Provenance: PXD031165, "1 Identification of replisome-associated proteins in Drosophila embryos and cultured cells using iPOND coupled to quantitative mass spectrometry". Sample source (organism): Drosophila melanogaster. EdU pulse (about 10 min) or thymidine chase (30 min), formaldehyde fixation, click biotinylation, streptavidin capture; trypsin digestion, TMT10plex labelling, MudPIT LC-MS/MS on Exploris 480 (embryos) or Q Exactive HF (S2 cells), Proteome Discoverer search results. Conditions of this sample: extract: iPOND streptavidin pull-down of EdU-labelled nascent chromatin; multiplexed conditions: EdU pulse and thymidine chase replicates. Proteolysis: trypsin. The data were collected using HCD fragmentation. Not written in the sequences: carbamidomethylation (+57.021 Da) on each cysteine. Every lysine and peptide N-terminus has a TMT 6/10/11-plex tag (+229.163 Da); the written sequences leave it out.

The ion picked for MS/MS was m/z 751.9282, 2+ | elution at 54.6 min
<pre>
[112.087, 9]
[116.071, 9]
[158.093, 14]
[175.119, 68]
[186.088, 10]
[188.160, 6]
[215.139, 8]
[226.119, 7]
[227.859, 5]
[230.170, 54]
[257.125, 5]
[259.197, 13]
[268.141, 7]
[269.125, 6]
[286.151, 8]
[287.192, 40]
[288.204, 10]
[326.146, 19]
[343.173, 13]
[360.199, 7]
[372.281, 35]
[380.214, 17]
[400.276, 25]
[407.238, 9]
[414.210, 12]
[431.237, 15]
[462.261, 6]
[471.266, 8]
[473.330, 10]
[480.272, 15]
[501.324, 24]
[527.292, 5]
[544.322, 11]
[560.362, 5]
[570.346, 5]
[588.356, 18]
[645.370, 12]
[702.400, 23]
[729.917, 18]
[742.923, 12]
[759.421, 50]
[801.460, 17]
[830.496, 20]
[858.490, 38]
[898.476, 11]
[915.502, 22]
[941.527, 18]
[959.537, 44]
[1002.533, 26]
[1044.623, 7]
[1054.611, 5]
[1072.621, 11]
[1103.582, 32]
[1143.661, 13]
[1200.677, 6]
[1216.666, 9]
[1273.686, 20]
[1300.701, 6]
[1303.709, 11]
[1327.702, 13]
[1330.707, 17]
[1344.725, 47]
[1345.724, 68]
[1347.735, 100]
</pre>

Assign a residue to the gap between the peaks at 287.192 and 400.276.
Between the peaks lies a gap of 113.084, matching leucine or isoleucine (L/I), for which the residue mass is 113.084.

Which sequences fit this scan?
{"GLTSNGVTLAGQR": "firm, 99%"}

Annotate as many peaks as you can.
112.087 -> imm R-NH3; 158.093 -> y1-NH3; 175.119 -> y1; 186.088 -> GQ internal; 215.139 -> LT internal; 230.170 -> cleaved tag; 257.125 -> AGQ internal; 259.197 -> a1; 286.151 -> y2-NH3; 287.192 -> b1; 343.173 -> y3-NH3; 360.199 -> y3; 372.281 -> a2; 400.276 -> b2; 414.210 -> y4-NH3; 431.237 -> y4; 473.330 -> a3; 501.324 -> b3; 527.292 -> y5-NH3; 544.322 -> y5; 560.362 -> a4; 570.346 -> b4-H2O; 588.356 -> b4; 645.370 -> y6; 702.400 -> b5; 742.923 -> parent-H2O²⁺; 759.421 -> b6; 801.460 -> y8; 830.496 -> a7; 858.490 -> b7; 898.476 -> y9-NH3; 915.502 -> y9; 941.527 -> b8-H2O; 959.537 -> b8; 1002.533 -> y10; 1044.623 -> a9; 1054.611 -> b9-H2O; 1072.621 -> b9; 1103.582 -> y11; 1143.661 -> b10; 1200.677 -> b11; 1216.666 -> y12

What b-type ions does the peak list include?
b1, b2, b3, b4, b5, b6, b7, b8, b9, b10 and b11.

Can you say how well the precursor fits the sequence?
By calculation the m/z is 751.9280, which means an error of +0.2 ppm.